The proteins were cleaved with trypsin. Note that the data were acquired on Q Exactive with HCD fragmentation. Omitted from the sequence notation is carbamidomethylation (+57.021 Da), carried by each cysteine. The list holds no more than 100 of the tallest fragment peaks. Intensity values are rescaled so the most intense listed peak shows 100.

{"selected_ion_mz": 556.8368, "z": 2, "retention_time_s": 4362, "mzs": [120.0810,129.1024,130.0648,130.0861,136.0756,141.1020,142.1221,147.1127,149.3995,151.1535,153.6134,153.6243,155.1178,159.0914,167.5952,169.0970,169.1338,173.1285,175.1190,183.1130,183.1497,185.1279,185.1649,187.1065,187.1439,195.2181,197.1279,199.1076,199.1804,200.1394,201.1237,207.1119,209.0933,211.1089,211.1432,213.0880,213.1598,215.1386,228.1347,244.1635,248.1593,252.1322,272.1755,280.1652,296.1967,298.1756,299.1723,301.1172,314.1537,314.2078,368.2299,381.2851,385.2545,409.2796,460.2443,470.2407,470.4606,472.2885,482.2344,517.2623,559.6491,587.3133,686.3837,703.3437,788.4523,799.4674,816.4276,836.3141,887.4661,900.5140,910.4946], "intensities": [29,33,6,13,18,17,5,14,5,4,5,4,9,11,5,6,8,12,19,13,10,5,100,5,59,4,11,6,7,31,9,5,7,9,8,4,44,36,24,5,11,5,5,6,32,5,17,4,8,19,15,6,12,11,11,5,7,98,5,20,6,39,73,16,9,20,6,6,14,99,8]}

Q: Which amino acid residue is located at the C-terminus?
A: Arginine, symbol R.

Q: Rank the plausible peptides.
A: VITIVDSPLR
Probability correct: 99%

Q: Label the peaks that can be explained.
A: 175.1190 -> y1, 183.1497 -> int(PL-CO), 185.1649 -> a2, 187.1439 -> int(IT-CO), 197.1279 -> int(IT-H2O), 211.1432 -> int(PL), 213.1598 -> b2, 215.1386 -> int(IT), 280.1652 -> int(SPL-H2O), 296.1967 -> b3-H2O, 298.1756 -> int(SPL), 314.2078 -> b3, 368.2299 -> y3-NH3, 385.2545 -> y3, 409.2796 -> b4-H2O, 472.2885 -> y4, 587.3133 -> y5, 686.3837 -> y6, 799.4674 -> y7, 900.5140 -> y8

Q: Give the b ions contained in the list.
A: b2 and b3.

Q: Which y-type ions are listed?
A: y1, y3, y4, y5, y6, y7 and y8.